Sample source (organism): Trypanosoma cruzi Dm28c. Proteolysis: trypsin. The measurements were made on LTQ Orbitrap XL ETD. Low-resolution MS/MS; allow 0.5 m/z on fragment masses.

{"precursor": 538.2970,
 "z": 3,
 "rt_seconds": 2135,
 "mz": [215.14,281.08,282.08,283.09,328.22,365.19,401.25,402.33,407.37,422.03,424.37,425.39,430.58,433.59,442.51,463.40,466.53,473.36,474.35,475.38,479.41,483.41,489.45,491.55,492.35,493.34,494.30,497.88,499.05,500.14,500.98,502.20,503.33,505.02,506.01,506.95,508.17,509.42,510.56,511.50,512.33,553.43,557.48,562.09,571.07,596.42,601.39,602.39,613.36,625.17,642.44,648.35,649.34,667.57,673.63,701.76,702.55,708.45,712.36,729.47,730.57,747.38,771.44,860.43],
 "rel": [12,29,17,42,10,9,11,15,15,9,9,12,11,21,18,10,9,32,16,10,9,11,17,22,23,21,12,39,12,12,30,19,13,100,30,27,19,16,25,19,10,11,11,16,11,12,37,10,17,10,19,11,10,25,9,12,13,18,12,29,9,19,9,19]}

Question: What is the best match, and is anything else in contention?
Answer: NKEQLGTLQQANLR (prob. 99%)

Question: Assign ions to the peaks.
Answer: 402.33: y(3) +NLR, 473.36: y(4) +A, 601.39: y(5) +Q, 729.47: y(6) +Q, 422.03: y(7)++ +L, 500.98: y(9)++ +GT, 557.48: y(10)++ +L, 500.14: b(4), 613.36: b(5) +L, 771.44: b(7) +GT, 571.07: b(10)++ +LQQ, 497.88: b(9)-H2O++, 215.14: a(2), 602.39: y(5) isotope, 730.57: y(6) isotope

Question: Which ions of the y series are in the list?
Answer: y3, y4, y5, y6, y7, y9 and y10.